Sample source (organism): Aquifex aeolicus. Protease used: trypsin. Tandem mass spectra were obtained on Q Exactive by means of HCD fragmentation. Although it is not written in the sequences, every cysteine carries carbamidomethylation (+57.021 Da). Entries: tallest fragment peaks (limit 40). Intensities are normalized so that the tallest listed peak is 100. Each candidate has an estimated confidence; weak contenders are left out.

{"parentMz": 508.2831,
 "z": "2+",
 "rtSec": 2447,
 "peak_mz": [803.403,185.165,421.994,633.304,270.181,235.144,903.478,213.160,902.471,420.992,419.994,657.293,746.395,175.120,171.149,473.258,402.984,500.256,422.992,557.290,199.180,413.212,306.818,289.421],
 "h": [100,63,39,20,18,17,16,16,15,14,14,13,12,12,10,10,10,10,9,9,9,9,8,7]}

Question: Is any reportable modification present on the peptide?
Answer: No, none.

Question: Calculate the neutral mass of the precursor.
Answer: 1014.552 Da, obtained as 2 × (m/z − 1.00728).

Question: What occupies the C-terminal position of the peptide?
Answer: Lysine (K)

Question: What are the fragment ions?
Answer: 413.212 y3 +HEK | 633.304 y5 +GY | 746.395 y6 +L | 803.403 y7 +G | 902.471 y8 +V | 213.160 b2 +IV | 270.181 b3 +G | 185.165 a2 | 903.478 y8 13C

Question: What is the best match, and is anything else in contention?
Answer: IVGLGYHEK - 0.99

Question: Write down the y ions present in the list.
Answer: y3, y5, y6, y7 and y8.